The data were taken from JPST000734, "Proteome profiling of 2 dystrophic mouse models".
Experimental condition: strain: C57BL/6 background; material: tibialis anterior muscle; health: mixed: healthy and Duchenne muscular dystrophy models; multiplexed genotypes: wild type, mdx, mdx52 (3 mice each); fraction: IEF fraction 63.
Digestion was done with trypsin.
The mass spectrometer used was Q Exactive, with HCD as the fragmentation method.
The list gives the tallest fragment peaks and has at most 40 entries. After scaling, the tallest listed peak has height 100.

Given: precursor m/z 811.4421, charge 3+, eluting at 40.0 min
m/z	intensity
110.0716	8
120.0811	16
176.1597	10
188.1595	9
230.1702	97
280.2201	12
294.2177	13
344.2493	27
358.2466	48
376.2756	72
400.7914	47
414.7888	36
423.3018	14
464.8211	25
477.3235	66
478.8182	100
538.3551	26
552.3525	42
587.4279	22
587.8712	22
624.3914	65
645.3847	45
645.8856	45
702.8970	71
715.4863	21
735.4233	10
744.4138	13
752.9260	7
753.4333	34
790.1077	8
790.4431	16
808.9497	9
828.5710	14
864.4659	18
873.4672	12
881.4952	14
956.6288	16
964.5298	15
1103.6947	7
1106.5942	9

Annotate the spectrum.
{"y1+": 376.2756, "y2+": 477.3235, "y3+": 624.3914, "y4+": 753.4333, "y5+": 881.4952, "b1+": 587.4279, "b1++": 294.2177, "b2+": 715.4863, "b2++": 358.2466, "b3+": 828.5710, "b3++": 414.7888, "b4+": 956.6288, "b4++": 478.8182, "b5+": 1103.6947, "b5++": 552.3525, "b6++": 587.8712, "b7++": 645.3847, "b8++": 702.8970, "y4-H2O+": 735.4233, "y5-NH3+": 864.4659, "y6-CH4SO+": 964.5298, "p-CH4SO+++": 790.1077, "immonium F": 120.0811, "cleaved tag": 230.1702, "b7++ isotope": 645.8856, "p-CH4SO+++ isotope": 790.4431}

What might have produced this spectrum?
(+229.16)-K(+229.16)QIQFADDM(+15.99)QEFTK(+229.16)
Confidence: 0.99